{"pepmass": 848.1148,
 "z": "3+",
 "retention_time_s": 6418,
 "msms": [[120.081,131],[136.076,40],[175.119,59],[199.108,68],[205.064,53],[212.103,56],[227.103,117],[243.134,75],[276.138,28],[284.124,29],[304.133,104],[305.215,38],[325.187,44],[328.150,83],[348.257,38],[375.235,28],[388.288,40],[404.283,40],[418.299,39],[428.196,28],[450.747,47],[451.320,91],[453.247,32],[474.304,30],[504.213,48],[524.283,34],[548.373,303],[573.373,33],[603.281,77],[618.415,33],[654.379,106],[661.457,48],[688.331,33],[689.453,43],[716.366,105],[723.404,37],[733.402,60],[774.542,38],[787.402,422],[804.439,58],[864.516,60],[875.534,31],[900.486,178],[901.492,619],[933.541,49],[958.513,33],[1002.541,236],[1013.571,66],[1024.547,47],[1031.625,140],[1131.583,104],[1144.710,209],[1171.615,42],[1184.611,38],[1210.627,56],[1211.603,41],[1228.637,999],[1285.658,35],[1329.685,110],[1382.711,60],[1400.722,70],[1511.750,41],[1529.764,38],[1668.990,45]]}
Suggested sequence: M[+15.9949]GVEAVLALLEATPETPAC[+57.0215]VVSLR - very high
Modified residues: oxidation on M1 and carbamidomethylation on C19; Molecular formula: C110H188N28O36S2; Monoisotopic mass: 2541.3182 Da; Intensity explained: 67%; Bond coverage: 20 of 23; Species: Rattus norvegicus; Residues whose order the peaks leave open: M1-G2, E4-A5, S22-L23
Labelled peaks: 175.119 -> y1; 199.108 -> internal TP; 205.064 -> b2; 227.103 -> internal PE; 243.134 -> internal LE; 276.138 -> a3; 304.133 -> b3; 328.150 -> internal TPE; 375.235 -> y3; 428.196 -> internal PAC[+57.0215]V; 474.304 -> y4; 504.213 -> b5; 573.373 -> y5; 603.281 -> b6; 716.366 -> b7; 723.404 -> b8-64; 733.402 -> y6; 787.402 -> b8; 804.439 -> y7; 900.486 -> b9; 901.492 -> y8; 1002.541 -> y9; 1013.571 -> b10; 1131.583 -> y10; 1210.627 -> y11-18; 1211.603 -> y11-17; 1228.637 -> y11; 1329.685 -> y12; 1382.711 -> y13-18; 1400.722 -> y13; 1511.750 -> y14-18; 1529.764 -> y14

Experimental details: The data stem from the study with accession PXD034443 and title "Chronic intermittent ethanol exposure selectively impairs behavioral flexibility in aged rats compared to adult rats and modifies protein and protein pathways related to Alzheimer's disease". The sample originates from Rattus norvegicus. Protease used: trypsin. Tandem mass spectra were obtained on Q Exactive HF.